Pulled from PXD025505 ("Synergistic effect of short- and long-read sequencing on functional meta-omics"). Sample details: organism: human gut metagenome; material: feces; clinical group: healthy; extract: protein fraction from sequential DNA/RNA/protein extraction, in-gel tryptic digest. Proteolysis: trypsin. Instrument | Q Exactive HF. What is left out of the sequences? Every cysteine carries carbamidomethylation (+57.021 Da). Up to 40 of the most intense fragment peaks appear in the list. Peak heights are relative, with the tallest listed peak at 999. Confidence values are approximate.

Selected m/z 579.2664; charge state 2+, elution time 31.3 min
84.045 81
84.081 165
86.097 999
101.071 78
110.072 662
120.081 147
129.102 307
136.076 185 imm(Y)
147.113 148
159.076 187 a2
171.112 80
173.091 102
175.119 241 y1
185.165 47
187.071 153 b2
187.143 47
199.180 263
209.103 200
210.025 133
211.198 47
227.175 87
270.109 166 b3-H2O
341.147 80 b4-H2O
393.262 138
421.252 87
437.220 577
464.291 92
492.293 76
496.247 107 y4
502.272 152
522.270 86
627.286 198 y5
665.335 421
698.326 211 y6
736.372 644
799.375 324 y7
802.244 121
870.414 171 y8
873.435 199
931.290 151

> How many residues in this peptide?
It has 11 residues.

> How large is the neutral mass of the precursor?
1156.518 Da, i.e. (m/z − 1.00728) × 2.

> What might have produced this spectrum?
  DATATAMYGTR, probability 99%

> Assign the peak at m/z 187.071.
Peak at m/z 187.071, assigned b2: the first 2 residues (DA), charge 1+.

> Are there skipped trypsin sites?
No.

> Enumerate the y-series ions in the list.
y1, y4, y5, y6, y7 and y8.

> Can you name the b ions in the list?
b2.